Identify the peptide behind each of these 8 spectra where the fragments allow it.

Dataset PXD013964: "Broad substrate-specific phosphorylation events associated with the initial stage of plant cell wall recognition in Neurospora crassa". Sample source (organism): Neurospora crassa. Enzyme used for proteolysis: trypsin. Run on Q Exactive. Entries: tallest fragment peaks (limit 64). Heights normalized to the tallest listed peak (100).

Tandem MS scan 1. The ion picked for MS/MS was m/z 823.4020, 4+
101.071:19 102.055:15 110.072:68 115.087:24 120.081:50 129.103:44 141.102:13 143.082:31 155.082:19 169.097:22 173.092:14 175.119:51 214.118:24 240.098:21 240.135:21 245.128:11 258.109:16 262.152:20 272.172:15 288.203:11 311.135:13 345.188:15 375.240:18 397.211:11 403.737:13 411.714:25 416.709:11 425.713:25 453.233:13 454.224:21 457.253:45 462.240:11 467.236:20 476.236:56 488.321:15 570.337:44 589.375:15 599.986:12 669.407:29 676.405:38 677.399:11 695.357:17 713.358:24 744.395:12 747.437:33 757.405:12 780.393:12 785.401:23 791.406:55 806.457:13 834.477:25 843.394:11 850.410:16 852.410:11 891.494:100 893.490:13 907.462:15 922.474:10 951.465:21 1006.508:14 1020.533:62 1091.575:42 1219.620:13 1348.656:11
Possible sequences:
* TSRPSPSHTPFKS[+79.9663]PSPGIEQAEGSASTLLSR as its M+1 isotope (60%)
* TSRPSPSHTPFKSPS[+79.9663]PGIEQAEGSASTLLSR as its M+1 isotope (35%)
Marked peaks under the best match: 101.071 is immonium Q | 102.055 is immonium E | 110.072 is immonium H | 120.081 is immonium F | 155.082 is PG internal | 175.119 is y1+ | 240.098 is EQ-H2O internal | 245.128 is y2-NH3+ | 258.109 is EQ internal | 262.152 is y2+ | 345.188 is b3+ | 375.240 is y3+ | 397.211 is PGIE internal | 416.709 is b8-H2O++ | 425.713 is b8++ | 467.236 is b9-H2O++ | 476.236 is b9++ | 488.321 is y4+ | 589.375 is y5+ | 676.405 is y6+ | 695.357 is b7-H2O+ | 713.358 is b7+ | 747.437 is y7+ | 780.393 is y22+++ | 834.477 is y8+ | 850.410 is b8+ | 891.494 is y9+ | 922.474 is b18-H3PO4++ | 951.465 is b9+ | 1020.533 is y10+ | 1091.575 is y11+ | 1219.620 is y12+ | 1348.656 is y13+

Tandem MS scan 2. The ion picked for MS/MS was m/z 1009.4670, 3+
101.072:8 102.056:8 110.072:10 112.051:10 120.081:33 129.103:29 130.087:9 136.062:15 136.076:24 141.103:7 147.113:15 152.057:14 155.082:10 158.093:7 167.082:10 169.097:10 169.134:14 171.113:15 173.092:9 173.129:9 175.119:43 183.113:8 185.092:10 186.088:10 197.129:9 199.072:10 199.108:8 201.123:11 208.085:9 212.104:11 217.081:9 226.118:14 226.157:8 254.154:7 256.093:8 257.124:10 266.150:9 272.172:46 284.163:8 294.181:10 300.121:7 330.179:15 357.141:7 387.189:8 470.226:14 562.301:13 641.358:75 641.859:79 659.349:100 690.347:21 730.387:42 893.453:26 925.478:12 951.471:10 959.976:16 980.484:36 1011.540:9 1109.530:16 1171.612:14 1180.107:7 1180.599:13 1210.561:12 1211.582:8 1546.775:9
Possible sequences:
* LGTDT[+79.9663]PPVRPVSAYS[+79.9663]LTESYAPGAGTTR as its M+2 isotope (45%)
* LGTDT[+79.9663]PPVRPVS[+79.9663]AYSLTESYAPGAGTTR as its M+2 isotope (35%)
Marked peaks under the best match: 102.056 is immonium E | 136.076 is immonium Y | 158.093 is y1-NH3+ | 171.113 is b2+ | 175.119 is y1+ | 186.088 is GAG internal | 226.118 is APG internal | 254.154 is b3-H2O+ | 266.150 is PVS-H2O internal | 284.163 is PVS internal | 294.181 is PPV internal | 330.179 is y7++ | 387.189 is b4+ | 470.226 is b5-H3PO4+ | 562.301 is y6+ | 659.349 is y7+ | 730.387 is y8+ | 893.453 is y9+ | 980.484 is y10+ | 1109.530 is y11+ | 1180.107 is y23-H3PO4++ | 1180.599 is y23-H3PO4++ isotope | 1210.561 is y12+ | 1211.582 is b23-H3PO4++

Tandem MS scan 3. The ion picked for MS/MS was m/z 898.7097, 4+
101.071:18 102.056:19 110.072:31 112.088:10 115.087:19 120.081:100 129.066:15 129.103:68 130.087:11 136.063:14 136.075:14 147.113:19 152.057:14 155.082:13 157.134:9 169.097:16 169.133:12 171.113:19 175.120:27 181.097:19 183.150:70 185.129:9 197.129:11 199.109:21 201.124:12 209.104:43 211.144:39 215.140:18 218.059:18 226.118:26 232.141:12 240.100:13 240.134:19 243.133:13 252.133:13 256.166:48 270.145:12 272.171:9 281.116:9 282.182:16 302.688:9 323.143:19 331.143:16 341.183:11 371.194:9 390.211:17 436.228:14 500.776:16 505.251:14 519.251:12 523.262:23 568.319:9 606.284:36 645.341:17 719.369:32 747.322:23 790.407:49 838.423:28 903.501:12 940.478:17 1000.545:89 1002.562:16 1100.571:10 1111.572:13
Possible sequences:
* AHNLSPFAPQPSRVS[+79.9663]PLPTAALEQPIALSETGGR as its M+2 isotope (70%)
* AHNLSPFAPQPS[+79.9663]RVSPLPTAALEQPIALSETGGR as its M+2 isotope (15%)
Marked peaks under the best match: 101.071 is immonium Q | 102.056 is immonium E | 110.072 is immonium H | 112.088 is immonium R-NH3 | 120.081 is immonium F | 157.134 is AL-CO internal | 169.097 is AP internal | 171.113 is PT-CO internal | 175.120 is y1+ | 181.097 is PT-H2O internal | 183.150 is PL-CO internal | 185.129 is AL internal | 199.109 is PT internal | 201.124 is LS internal | 209.104 is b2+ | 211.144 is PL internal | 215.140 is LE-CO internal | 226.118 is PQ internal | 232.141 is y2+ | 243.133 is LE internal | 252.133 is PTA-H2O internal | 256.166 is AAL internal | 270.145 is PTA internal | 282.182 is PIA internal | 323.143 is b3+ | 341.183 is PTAA internal | 371.194 is LEQ internal | 390.211 is y4+ | 436.228 is b4+ | 500.776 is y10++ | 505.251 is b5-H2O+ | 519.251 is y5+ | 523.262 is b5+ | 606.284 is y6+ | 719.369 is y7+ | 790.407 is y8+ | 838.423 is b8+ | 903.501 is y9+ | 940.478 is b17++ | 1000.545 is y10+ | 1111.572 is y11-NH3+

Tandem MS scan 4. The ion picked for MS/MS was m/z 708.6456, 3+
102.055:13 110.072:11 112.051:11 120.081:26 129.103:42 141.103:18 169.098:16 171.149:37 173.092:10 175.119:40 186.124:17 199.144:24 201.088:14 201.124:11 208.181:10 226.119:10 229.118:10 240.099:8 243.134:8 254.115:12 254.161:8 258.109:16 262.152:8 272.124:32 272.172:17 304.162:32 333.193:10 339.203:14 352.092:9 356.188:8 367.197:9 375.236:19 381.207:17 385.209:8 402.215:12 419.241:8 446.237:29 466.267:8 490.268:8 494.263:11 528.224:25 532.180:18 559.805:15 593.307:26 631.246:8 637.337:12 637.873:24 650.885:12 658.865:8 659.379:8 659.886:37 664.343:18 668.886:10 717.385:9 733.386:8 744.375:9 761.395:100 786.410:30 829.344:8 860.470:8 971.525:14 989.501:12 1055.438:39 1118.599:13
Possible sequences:
* S[+79.9663]GSGILLDHDDAESSLPSSR as its M+1 isotope (15%)
* SGS[+79.9663]GILLDHDDAESSLPSSR as its M+1 isotope (15%)
Marked peaks under the best match: 102.055 is immonium E | 110.072 is immonium H | 175.119 is y1+ | 262.152 is y2+ | 367.197 is y7++ | 446.237 is y4+ | 733.386 is y7+

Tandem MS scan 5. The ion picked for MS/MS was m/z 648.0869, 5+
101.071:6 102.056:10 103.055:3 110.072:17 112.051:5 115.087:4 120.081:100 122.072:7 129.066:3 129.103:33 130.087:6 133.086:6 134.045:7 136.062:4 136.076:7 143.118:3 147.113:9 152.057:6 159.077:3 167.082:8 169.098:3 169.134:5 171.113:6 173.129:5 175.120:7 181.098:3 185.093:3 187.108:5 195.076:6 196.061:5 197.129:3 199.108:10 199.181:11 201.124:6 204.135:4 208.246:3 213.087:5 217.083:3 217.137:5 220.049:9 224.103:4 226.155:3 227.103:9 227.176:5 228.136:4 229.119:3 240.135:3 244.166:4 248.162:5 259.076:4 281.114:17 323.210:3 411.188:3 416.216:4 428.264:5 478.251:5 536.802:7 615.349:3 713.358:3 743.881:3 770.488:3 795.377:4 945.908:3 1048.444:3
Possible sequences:
* EM[+15.9949]PTETVQEVTHEHEKEDAASS[+79.9663]PVTETK as its M+1 isotope (40%)
* EM[+15.9949]PTETVQEVTHEHEKEDAAS[+79.9663]SPVTETK as its M+1 isotope (15%)
Marked peaks under the best match: 101.071 is immonium Q | 102.056 is a1+ | 110.072 is immonium H | 129.103 is y1-H2O+ | 130.087 is y1-NH3+ | 147.113 is y1+ | 213.087 is b2-CH4SO+ | 248.162 is y2+ | 259.076 is b2-H2O+ | 411.188 is b4-CH4SO+ | 478.251 is y4+

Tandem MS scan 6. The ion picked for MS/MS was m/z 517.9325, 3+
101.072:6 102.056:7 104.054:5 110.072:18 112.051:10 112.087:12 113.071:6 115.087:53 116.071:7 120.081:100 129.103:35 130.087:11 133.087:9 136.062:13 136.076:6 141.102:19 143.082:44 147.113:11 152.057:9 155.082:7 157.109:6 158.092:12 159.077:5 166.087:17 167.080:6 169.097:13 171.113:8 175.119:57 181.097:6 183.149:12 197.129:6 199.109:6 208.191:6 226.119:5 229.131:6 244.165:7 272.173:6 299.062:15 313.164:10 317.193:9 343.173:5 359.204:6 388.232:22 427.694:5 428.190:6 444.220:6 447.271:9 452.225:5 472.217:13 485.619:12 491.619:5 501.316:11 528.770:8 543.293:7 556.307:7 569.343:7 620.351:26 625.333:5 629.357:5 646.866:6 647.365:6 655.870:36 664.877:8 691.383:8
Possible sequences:
* AAASQRIS[+79.9663]NALAAAR as its M+1 isotope (75%)
* AAAS[+79.9663]QRISNALAAAR as its M+1 isotope (20%)
Marked peaks under the best match: 101.072 is immonium Q | 112.087 is immonium R-NH3 | 115.087 is a2+ | 143.082 is b2+ | 157.109 is y1-H2O+ | 158.092 is y1-NH3+ | 175.119 is y1+ | 229.131 is y2-NH3+ | 317.193 is y3+ | 388.232 is y4+ | 501.316 is y5+ | 620.351 is y12-H3PO4++ | 655.870 is y13-H3PO4++ | 691.383 is y14-H3PO4++

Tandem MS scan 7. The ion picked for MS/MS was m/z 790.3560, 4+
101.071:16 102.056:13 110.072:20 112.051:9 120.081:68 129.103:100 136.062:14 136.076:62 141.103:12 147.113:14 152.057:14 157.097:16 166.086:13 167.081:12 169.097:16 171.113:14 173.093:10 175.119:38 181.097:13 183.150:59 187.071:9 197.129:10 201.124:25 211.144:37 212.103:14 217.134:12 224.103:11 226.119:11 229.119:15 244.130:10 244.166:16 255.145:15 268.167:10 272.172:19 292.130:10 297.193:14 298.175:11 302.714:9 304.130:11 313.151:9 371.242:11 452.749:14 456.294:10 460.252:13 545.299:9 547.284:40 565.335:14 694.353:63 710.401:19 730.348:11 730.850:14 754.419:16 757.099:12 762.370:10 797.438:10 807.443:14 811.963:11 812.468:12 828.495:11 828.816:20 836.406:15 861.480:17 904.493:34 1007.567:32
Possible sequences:
* GVSDKPVAPEEM[+15.9949]S[+79.9663]PHPDDTPAPLFSTSPR as its M+1 isotope (55%)
* GVSDKPVAPEEM[+15.9949]SPHPDDT[+79.9663]PAPLFSTSPR as its M+1 isotope (30%)
Marked peaks under the best match: 102.056 is immonium E | 110.072 is immonium H | 120.081 is immonium F | 129.103 is a2+ | 157.097 is b2+ | 175.119 is y1+ | 226.119 is b3-H2O+ | 244.130 is b3+ | 255.145 is y2-NH3+ | 268.167 is PVA internal | 272.172 is y2+ | 452.749 is y8++ | 460.252 is y4+ | 547.284 is y5+ | 694.353 is y6+ | 807.443 is y7+ | 904.493 is y8+

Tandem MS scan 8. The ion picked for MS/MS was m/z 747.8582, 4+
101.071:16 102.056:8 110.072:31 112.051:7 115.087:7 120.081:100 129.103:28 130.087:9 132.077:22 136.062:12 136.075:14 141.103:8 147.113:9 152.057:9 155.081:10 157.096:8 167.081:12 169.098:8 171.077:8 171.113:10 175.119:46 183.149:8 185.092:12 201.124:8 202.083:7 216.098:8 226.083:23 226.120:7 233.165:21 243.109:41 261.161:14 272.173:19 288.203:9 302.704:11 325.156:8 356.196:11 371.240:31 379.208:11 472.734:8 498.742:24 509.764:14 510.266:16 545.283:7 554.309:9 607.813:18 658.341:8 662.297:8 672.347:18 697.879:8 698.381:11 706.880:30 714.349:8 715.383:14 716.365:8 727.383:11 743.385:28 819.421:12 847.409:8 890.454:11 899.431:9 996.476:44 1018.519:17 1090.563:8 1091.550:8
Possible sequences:
* RVNSSQAFSNSNTT[+79.9663]PTSSTRPSLDVPR as its M+2 isotope (25%)
* RVNSSQAFS[+79.9663]NSNTTPTSSTRPSLDVPR as its M+2 isotope (25%)
* RVNSSQAFSNS[+79.9663]NTTPTSSTRPSLDVPR as its M+2 isotope (20%)
* RVNSSQAFSNSNT[+79.9663]TPTSSTRPSLDVPR as its M+2 isotope (10%)
Marked peaks under the best match: 101.071 is immonium Q | 120.081 is b2-NH3++ | 175.119 is y1+ | 272.173 is y2+ | 371.240 is y3+ | 658.341 is y12++ | 672.347 is b6+ | 697.879 is y13-H2O++ | 698.381 is y13-H2O++ isotope | 706.880 is y13++ | 715.383 is a7+ | 743.385 is b7+ | 890.454 is b8+ | 996.476 is y18-H2O++